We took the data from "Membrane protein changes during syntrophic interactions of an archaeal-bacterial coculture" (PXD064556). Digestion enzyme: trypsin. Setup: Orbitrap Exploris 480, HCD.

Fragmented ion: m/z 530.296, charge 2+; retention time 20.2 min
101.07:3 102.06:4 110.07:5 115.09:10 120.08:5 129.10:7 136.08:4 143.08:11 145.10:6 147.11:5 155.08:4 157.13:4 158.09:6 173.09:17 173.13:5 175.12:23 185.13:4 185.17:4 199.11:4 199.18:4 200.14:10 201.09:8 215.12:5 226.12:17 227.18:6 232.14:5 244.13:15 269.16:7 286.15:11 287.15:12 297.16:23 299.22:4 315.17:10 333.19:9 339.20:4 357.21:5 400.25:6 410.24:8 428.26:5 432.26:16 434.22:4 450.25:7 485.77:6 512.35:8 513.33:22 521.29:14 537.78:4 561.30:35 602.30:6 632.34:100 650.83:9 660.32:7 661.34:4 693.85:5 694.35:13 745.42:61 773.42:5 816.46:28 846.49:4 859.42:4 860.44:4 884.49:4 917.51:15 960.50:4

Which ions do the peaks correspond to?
{"175.12": "y1", "232.14": "y2", "333.19": "y3", "432.26": "y4", "561.30": "y5", "632.34": "y6", "745.42": "y7", "816.46": "y8", "917.51": "y9", "143.08": "b2", "244.13": "b3", "315.17": "b4", "428.26": "b5", "158.09": "y1-NH3", "215.12": "y2-NH3", "450.25": "y9-H2O^2", "485.77": "y10-H2O^2", "226.12": "b3-H2O", "297.16": "b4-H2O", "410.24": "b5-H2O", "115.09": "a2", "521.29": "parent-H2O^2", "145.10": "internal AT-CO", "155.08": "internal AT-H2O", "157.13": "internal AL-CO", "173.09": "internal AT", "185.13": "internal AL", "201.09": "internal AE", "357.21": "internal ATAL", "102.06": "imm(E)"}

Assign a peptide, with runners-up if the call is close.
AATALAEVTGR
Confidence in the match: 99%
Close rivals: none close